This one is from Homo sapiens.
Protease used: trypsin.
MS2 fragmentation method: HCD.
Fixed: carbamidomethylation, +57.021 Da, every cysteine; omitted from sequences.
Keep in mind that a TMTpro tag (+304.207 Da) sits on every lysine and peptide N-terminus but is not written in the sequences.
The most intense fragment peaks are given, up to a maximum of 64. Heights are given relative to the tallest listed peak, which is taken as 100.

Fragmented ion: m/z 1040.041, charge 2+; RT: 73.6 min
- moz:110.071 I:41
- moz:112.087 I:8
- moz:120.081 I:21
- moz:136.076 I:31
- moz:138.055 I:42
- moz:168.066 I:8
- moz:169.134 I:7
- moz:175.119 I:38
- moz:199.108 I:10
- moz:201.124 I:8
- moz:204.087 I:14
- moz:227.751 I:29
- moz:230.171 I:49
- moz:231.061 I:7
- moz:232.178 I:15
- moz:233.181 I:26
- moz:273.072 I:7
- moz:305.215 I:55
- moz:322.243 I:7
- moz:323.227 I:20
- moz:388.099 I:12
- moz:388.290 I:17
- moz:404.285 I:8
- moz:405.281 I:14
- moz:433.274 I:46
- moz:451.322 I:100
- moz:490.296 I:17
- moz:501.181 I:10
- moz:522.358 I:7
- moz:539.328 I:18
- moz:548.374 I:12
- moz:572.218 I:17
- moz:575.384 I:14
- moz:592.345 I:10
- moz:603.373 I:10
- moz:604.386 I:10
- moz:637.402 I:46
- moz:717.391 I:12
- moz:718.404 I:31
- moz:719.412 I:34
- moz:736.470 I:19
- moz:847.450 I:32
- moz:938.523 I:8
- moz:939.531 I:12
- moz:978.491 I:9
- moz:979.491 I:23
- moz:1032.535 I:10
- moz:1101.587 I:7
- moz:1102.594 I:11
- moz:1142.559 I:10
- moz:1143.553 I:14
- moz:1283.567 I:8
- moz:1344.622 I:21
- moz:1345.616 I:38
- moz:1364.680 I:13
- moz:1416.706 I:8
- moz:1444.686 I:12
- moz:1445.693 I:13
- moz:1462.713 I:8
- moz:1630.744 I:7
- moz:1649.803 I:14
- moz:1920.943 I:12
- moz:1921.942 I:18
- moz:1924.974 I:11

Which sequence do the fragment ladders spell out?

Precursor m/z = 1040.041, charge = 2+, neutral mass = 2078.067 Da.

y ladder as read from the C-terminus, with water plus a proton (19.018) as the base:
y1 451.322: +432.304 = K(+304.21)
y2 637.402: +186.080 = W
y3 736.470: +99.068 = V
y5 938.523: +202.053 = possibly D + S
y6 1101.587: +163.064 = Y
Taking the last y ion from MH+ leaves 977.49 = an unresolved gap

Here is the b series, read from the N-terminus and starting from a proton (1.007):
b1 433.274: +432.267 = Q with the terminal +304.21
b2 490.296: +57.022 = G
b4 718.404: +228.108 = possibly D + L/I, or E + V, or M + P
b5 847.450: +129.046 = E
b6 978.491: +131.041 = M

These steps get as far as QG<gap 228.108>EMY<gap 202.053>VWK, leaving the gaps open.

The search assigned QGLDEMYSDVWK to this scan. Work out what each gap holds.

Gap 228.108 -> LD (228.111)
Gap 202.053 -> SD (202.059)
Peptide mass: 2078.064 Da (calculated).

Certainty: 0.99
Labelled peaks: 136.08 immonium Y, 305.22 intact tag, 405.28 a(1), 433.27 b(1), 451.32 y(1), 490.30 b(2), 575.38 a(3), 637.40 y(2), 718.40 b(4), 736.47 y(3), 847.45 b(5), 938.52 y(5), 978.49 b(6), 1101.59 y(6)